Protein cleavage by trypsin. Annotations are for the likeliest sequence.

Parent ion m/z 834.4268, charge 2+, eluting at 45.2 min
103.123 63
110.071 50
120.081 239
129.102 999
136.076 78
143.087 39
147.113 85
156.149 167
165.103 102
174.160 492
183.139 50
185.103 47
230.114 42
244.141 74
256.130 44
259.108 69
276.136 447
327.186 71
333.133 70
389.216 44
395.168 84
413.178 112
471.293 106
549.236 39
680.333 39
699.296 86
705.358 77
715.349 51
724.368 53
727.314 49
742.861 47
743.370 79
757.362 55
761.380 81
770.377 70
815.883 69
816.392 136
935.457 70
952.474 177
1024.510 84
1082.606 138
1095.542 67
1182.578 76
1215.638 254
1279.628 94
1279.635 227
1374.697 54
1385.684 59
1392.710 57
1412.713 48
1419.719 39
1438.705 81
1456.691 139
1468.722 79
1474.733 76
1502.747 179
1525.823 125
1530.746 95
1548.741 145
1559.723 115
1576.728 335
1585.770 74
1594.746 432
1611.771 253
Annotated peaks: 120.081 [immonium F] | 129.102 [y1-H2O] | 147.113 [y1] | 230.114 [int. SAA] | 256.130 [int. PSA] | 259.108 [b2-NH3] | 276.136 [b2] | 389.216 [b3] | 471.293 [y4] | 705.358 [y6] | 935.457 [y8-H2O] | 1024.510 [y9] | 1095.542 [y10] | 1182.578 [y11] | 1215.638 [y12-CH4SO] | 1279.635 [y12] | 1374.697 [y13-H2O] | 1392.710 [y13] | 1502.747 [y14-H2O]
Top candidate: FQLPSAAFTSM(+15.99)PQVK [very strong]
PTMs: oxidation on M11 | Formula: C76H118N18O22S | Precursor error: +0.1 ppm | Residues the ladder does not order: F1-Q2, A7-T9, S10-M11, P12-V14